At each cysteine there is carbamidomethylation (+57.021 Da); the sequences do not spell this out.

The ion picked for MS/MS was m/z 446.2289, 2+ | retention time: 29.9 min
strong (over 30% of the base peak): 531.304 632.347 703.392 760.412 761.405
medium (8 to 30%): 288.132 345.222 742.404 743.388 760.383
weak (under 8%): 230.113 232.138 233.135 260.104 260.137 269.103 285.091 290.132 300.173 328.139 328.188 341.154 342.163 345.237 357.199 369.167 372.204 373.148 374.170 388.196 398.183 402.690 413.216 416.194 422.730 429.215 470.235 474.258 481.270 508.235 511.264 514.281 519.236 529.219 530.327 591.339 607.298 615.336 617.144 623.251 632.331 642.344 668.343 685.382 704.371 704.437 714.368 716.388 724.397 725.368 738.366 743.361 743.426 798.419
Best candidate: MGATWLGR (prob. 0.99)
Calculated monoisotopic mass: 890.4433 Da
Precursor mass error: -0.0 ppm
Matched intensity: 59%
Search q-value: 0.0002
Protein: 3-phosphoshikimate 1-carboxyvinyltransferase (aroA, B8H6A8)
Protein's organism: Caulobacter vibrioides
Peak assignments:
* 760.412 = y7
* 632.347 = y5
* 531.304 = y4
* 703.392 = y6
* 345.222 = y3
* 288.132 = int(TW)
* 742.404 = y7-H2O
* 743.388 = y7-NH3
* 260.104 = b3
* 514.281 = y4-NH3
* 230.113 = int(GAT)
* 232.138 = y2
* 529.219 = b5-H2O
* 685.382 = y6-H2O
* 615.336 = y5-NH3
* 260.137 = int(TW-CO)

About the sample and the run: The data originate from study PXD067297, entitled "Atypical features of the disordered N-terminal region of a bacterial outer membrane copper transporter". The sample was prepared from Caulobacter vibrioides NA1000. Conditions of this sample: strain: NA1000; medium: PYE. Enzymatic digestion was performed using trypsin. MS/MS acquired on timsTOF Pro.